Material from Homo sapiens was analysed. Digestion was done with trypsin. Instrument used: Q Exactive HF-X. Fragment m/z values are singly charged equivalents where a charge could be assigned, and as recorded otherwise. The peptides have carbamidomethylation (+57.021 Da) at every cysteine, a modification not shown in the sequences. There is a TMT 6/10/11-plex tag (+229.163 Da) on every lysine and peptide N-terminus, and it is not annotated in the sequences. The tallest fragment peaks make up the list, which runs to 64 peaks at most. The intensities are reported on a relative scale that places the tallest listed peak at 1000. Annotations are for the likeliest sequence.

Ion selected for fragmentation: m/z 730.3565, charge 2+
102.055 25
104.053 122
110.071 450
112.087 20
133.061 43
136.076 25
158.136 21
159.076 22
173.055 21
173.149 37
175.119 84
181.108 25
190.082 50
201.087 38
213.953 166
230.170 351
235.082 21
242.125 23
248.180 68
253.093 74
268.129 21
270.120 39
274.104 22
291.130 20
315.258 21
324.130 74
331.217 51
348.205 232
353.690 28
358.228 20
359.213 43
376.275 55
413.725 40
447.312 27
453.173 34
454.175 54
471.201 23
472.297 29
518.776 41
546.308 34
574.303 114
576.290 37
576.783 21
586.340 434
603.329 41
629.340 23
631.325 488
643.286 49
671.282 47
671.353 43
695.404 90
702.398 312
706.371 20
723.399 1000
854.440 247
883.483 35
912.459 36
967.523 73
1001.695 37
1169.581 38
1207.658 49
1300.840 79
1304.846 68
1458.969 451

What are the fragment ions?
133.06 = y1, 190.08 = y2, 291.13 = y3, 359.21 = b1, 472.30 = b2, 586.34 = b3, 723.40 = b4, 854.44 = b5, 967.52 = b6, 1169.58 = b8, 173.06 = y2-NH3, 274.10 = y3-NH3, 706.37 = b4-NH3, 518.78 = b7-H2O++, 576.29 = b8-H2O++, 576.78 = b8-NH3++, 331.22 = a1, 695.40 = a4, 159.08 = int. TG, 102.06 = immonium E, 104.05 = immonium M, 110.07 = immonium H, 230.17 = whole tag

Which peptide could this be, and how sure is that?
ELNHMLSDTGN
Estimated probability: 0.99
Lower-ranked matches: none